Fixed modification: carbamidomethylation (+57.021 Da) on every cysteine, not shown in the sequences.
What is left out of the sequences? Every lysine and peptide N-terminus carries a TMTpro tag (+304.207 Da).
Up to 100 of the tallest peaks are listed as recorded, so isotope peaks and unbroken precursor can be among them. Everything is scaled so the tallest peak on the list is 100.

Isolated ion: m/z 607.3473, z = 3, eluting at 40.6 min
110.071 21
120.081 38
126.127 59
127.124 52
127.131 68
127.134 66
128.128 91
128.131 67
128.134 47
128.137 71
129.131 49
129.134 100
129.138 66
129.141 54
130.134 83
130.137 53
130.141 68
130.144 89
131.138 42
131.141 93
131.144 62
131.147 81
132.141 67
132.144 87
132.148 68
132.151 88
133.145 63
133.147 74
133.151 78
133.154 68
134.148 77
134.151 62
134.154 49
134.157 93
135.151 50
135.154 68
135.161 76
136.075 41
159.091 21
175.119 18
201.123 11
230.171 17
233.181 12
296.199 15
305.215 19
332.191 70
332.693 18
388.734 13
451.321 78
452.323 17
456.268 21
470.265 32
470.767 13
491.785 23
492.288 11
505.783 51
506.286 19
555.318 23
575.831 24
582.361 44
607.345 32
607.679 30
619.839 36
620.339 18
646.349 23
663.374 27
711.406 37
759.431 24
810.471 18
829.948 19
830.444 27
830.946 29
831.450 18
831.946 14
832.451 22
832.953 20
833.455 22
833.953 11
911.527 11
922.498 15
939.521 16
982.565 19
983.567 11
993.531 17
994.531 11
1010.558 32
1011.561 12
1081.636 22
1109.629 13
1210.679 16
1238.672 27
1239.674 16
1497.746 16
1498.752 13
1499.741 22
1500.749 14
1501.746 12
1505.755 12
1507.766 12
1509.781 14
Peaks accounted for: y1 = 451.321, y2 = 582.361, y3 = 711.406, y4 = 810.471, b3 = 663.374, b3 2+ = 332.191, b4 2+ = 388.734, b5 = 939.521, b5 2+ = 470.265, b6 = 1010.558, b6 2+ = 505.783, b7 = 1109.629, b7 2+ = 555.318, b8 = 1238.672, b8 2+ = 619.839, b3-NH3 = 646.349, b4-NH3 = 759.431, b5-NH3 = 922.498, b6-NH3 = 993.531, a5 = 911.527, a6 = 982.565, a7 = 1081.636, a8 = 1210.679, prec 3+ = 607.345, imm(Y) = 136.075, tag ion = 305.215, reporter ion = 126.127, reporter ion = 127.124, reporter ion = 127.131, reporter ion = 127.134, reporter ion = 128.128, reporter ion = 128.131, reporter ion = 128.134, reporter ion = 128.137, reporter ion = 129.131, reporter ion = 129.134, reporter ion = 129.138, reporter ion = 129.141, reporter ion = 130.134, reporter ion = 130.137, reporter ion = 130.141, reporter ion = 130.144, reporter ion = 131.138, reporter ion = 131.141, reporter ion = 131.144, reporter ion = 131.147, reporter ion = 132.141, reporter ion = 132.144, reporter ion = 132.148, reporter ion = 132.151, reporter ion = 133.145, reporter ion = 133.147, reporter ion = 133.151, reporter ion = 133.154, reporter ion = 134.148, reporter ion = 134.151, reporter ion = 134.154, reporter ion = 134.157, reporter ion = 135.151, reporter ion = 135.154, reporter ion = 135.161, b3 2+ isotope = 332.693, y1 isotope = 452.323, b5 2+ isotope = 470.767, b6 2+ isotope = 506.286, prec 3+ isotope = 607.679, b8 2+ isotope = 620.339, a6 isotope = 983.567, b6-NH3 isotope = 994.531, b6 isotope = 1011.561, b8 isotope = 1239.674
Proposed peptide: RSDLYAVEMK
Estimated probability: 99%
Formula: C68[13C]14H136N16[15N]4O23S
Calculated mass: 1819.0159 Da
Precursor error: +2.3 ppm
Matched intensity: 86%
Backbone bonds with an ion: 7 of 9
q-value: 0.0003
Protein match: Omega-amidase NIT2 (NIT2, Q9NQR4)
Protein positions: 265-274
Protein's organism: Homo sapiens
Precursor neutral mass: 1819.020 Da
Order not shown by the fragments: R1-D3

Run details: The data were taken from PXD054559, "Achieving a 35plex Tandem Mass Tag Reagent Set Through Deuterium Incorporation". Source species: Homo sapiens. The sample: material: cells. Proteolysis was carried out with trypsin. Frag. method: HCD.